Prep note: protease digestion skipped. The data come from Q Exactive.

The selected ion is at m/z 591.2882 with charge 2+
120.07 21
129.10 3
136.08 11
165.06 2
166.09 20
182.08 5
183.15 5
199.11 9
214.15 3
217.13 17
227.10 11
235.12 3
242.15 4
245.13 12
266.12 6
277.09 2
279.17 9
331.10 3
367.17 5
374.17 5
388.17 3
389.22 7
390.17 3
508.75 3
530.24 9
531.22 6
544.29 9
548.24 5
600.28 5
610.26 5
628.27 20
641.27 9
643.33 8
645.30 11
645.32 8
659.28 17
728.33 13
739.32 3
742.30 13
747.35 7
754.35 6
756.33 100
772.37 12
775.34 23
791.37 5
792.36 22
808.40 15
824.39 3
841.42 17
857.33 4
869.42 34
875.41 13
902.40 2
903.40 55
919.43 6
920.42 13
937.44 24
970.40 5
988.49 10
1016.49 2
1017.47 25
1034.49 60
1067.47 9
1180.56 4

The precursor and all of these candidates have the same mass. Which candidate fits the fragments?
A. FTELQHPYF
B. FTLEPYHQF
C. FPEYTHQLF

It's C: FPEYTHQLF.

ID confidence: 0.99
Matched peaks: 136.08 -> immonium Y | 166.09 -> y1 | 199.11 -> internal-PE-CO | 214.15 -> internal-QL-CO | 217.13 -> a2 | 227.10 -> internal-PE | 242.15 -> internal-QL | 245.13 -> b2 | 266.12 -> internal-HQ | 279.17 -> y2 | 367.17 -> internal-THQ | 374.17 -> b3 | 388.17 -> b6++ | 389.22 -> y3-H2O | 390.17 -> internal-PEY | 508.75 -> b8++ | 530.24 -> internal-YTHQ | 544.29 -> y4 | 628.27 -> internal-PEYTH | 747.35 -> a6 | 756.33 -> internal-PEYTHQ | 775.34 -> b6 | 791.37 -> y6-NH3 | 808.40 -> y6 | 875.41 -> a7 | 903.40 -> b7 | 919.43 -> y7-H2O | 920.42 -> y7-NH3 | 937.44 -> y7 | 1017.47 -> y8-NH3 | 1034.49 -> y8